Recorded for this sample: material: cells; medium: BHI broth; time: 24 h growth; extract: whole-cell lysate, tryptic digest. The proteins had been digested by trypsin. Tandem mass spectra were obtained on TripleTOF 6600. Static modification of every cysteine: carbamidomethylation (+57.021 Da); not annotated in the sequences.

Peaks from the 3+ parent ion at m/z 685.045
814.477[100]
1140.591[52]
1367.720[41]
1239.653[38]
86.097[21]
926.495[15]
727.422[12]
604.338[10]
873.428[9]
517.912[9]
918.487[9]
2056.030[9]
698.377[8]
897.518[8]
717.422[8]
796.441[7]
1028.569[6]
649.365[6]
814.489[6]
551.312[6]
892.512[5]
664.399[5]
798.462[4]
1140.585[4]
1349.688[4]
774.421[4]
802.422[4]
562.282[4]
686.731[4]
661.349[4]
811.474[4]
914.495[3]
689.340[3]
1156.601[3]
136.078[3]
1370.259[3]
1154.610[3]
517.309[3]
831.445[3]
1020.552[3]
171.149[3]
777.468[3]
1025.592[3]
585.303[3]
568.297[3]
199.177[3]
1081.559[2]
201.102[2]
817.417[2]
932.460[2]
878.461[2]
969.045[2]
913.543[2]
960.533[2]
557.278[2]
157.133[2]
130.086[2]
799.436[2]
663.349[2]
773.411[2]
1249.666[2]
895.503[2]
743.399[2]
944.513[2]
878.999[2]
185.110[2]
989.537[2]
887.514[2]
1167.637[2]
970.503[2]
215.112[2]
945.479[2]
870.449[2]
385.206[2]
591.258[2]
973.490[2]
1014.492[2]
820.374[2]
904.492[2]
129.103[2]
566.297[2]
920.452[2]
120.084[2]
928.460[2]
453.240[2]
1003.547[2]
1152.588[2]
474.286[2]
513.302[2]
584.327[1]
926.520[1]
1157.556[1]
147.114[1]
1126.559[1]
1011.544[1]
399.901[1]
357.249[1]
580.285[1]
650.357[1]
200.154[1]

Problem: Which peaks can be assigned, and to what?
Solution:
y(5) 517.309
y(6) +S 604.338
y(7) +L 717.422
y(8) +P 814.477
y(9) +V 913.543
y(10) +D 1028.569
b(5) 585.303
b(6) +L 698.377
b(7) +L 811.474
b(8) +D 926.495
b(10) +VD 1140.591
b(11) +V 1239.653
b(17)++ 904.492
y(10)-NH3 1011.544
b(4)-NH3 453.240
b(10)-NH3++ 562.282
a(2) 157.133
imm L/I 86.097

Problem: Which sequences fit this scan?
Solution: ALREDLLDVDVPLSATVAR, 99%
Probable co-eluting peptide: IIGAATDEVKEIESQYASGLVTQGEK [z=4] - y(1) 147.114, y(6) 661.349, b(9) 870.449, y(9) 918.487, y(11) 1152.588